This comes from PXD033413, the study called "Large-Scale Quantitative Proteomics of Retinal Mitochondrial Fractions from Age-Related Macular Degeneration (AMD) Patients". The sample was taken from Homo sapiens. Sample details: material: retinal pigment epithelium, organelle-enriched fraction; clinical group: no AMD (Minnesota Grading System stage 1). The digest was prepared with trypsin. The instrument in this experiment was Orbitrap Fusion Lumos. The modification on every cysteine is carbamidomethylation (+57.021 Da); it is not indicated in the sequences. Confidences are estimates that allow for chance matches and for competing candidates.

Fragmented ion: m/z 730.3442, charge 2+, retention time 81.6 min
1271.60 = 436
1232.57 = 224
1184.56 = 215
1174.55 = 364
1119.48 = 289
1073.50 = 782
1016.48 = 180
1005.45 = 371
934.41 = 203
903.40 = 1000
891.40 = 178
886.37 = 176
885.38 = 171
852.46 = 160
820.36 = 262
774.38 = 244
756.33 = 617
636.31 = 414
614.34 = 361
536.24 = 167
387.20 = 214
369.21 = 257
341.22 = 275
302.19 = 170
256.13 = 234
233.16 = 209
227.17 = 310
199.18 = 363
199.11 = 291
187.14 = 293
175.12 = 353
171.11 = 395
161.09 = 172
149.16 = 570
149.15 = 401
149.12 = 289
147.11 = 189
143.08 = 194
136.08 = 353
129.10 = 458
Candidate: STPTGLFGYW(+31.99)GNK
Assignment confidence: high, 85%
Alternative assignments: none of these (very low, 15%)
Mods: dioxidation on W10
Elemental formula: C67H94N16O21
Monoisotopic mass: 1458.6779 Da
Intensity explained: 45%
Cleavages seen: 8 of 12
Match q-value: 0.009
Protein's organism: Homo sapiens
Observed mass: 1458.674 Da
Identified fragments:
1271.60 = 436 "y11+"
1232.57 = 224 "?"
1184.56 = 215 "?"
1174.55 = 364 "y10+"
1119.48 = 289 "?"
1073.50 = 782 "y9+"
1016.48 = 180 "y8+"
1005.45 = 371 "?"
934.41 = 203 "?"
903.40 = 1000 "y7+"
891.40 = 178 "?"
886.37 = 176 "y7-NH3+"
885.38 = 171 "?"
852.46 = 160 "?"
820.36 = 262 "?"
774.38 = 244 "?"
756.33 = 617 "y6+"
636.31 = 414 "y11++"
614.34 = 361 "?"
536.24 = 167 "y4+"
387.20 = 214 "?"
369.21 = 257 "int. PTGL"
341.22 = 275 "?"
302.19 = 170 "?"
256.13 = 234 "int. PTG"
233.16 = 209 "?"
227.17 = 310 "?"
199.18 = 363 "?"
199.11 = 291 "?"
187.14 = 293 "?"
175.12 = 353 "?"
171.11 = 395 "?"
161.09 = 172 "a2+"
149.16 = 570 "?"
149.15 = 401 "?"
149.12 = 289 "?"
147.11 = 189 "y1+"
143.08 = 194 "?"
136.08 = 353 "immonium Y"
129.10 = 458 "y1-H2O+"